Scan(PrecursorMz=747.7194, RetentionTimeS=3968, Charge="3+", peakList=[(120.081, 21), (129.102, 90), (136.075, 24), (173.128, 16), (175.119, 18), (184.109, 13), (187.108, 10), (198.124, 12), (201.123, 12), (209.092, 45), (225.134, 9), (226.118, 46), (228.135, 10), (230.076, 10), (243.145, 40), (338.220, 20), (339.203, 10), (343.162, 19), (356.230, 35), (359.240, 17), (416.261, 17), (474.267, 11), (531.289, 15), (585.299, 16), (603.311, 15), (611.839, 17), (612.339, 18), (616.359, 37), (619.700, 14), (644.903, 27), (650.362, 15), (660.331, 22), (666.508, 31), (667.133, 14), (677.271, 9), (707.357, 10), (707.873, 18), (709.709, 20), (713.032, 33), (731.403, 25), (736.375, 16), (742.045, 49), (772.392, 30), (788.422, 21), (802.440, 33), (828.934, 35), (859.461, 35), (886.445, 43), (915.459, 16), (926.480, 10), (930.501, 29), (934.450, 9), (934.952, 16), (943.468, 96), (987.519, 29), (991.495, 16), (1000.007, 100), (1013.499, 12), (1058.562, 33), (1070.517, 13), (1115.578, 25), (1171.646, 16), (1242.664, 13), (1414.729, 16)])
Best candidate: NKLNDLED(cam)ALQQAKEDLAR (confidence 60%); or NKLNDLEDALQQAKE(cam)DLAR (confidence 5%)
The site of the modification is ambiguous.
Peak annotations, taking the likeliest candidate: 175.119 y1; 359.240 y3; 474.267 y4; 603.311 y5; 731.403 y6; 802.440 y7; 930.501 y8; 1058.562 y9; 1171.646 y10; 1242.664 y11; 1414.729 y12; 707.873 y12^2+; 772.392 y13^2+; 828.934 y14^2+; 886.445 y15^2+; 943.468 y16^2+; 1000.007 y17^2+; 709.709 y18^3+; 243.145 b2; 356.230 b3; 585.299 b5; 1070.517 b9; 934.450 y16-H2O^2+; 934.952 y16-NH3^2+; 991.495 y17-NH3^2+; 225.134 b2-H2O; 226.118 b2-NH3; 338.220 b3-H2O; 339.203 b3-NH3; 742.045 parent-NH3^3+; 228.135 int. LN; 230.076 int. ND; 343.162 int. LND

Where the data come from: Derived from Mus musculus. Sample conditions: material: keratinocytes; genotype: Cre-inducible TurboID-MAP3K1 transgenic. Proteolytic enzyme: trypsin. The fragmentation method was HCD, and the measurements were made on Orbitrap Eclipse.